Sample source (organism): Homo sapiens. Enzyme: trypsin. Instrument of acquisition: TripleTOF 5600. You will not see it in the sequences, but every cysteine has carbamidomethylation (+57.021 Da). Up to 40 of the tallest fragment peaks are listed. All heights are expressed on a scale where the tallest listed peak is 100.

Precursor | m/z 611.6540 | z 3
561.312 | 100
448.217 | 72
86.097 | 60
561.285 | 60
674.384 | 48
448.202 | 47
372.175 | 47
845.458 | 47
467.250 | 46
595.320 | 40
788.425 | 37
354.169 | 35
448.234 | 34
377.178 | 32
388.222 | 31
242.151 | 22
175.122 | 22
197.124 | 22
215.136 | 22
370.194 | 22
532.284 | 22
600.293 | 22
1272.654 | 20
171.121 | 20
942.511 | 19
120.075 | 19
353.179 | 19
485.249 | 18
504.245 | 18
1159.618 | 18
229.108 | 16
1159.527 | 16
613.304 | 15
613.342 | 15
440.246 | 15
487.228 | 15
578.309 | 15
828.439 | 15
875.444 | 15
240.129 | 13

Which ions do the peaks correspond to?
175.122,y1 +R
377.178,y3 +SD
448.217,y4 +A
674.384,y6 +LL
788.425,y7 +N
845.458,y8 +G
372.175,b3 +ELE
1272.654,b11
354.169,b3-H2O
467.250,b4-H2O
595.320,b5-H2O
215.136,a2
242.151,internal-LQ
504.245,internal-LQFD
86.097,Imm-L/I

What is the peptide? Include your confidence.
1. ELELQFDLGNLLASDR: 0.99

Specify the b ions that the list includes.
b3 and b11.

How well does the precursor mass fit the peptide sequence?
That is an error of +4.7 ppm, since the calculated m/z is 611.6511.

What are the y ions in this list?
y1, y3, y4, y6, y7 and y8.

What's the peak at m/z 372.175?
The ion b3 gives the peak at m/z 372.175; it corresponds to the first 3 residues (ELE), charge 1+.